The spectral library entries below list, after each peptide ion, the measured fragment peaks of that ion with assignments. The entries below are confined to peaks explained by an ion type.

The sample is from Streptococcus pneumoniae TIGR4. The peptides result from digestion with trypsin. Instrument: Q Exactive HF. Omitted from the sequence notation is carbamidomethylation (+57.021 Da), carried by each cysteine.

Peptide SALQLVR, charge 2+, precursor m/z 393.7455
86.10 (999) = immonium L/I
159.08 (389) = b2+
175.12 (549) = y1+
274.19 (228) = y2+
387.27 (326) = y3+
515.33 (486) = y4+
Posterior probability: 99%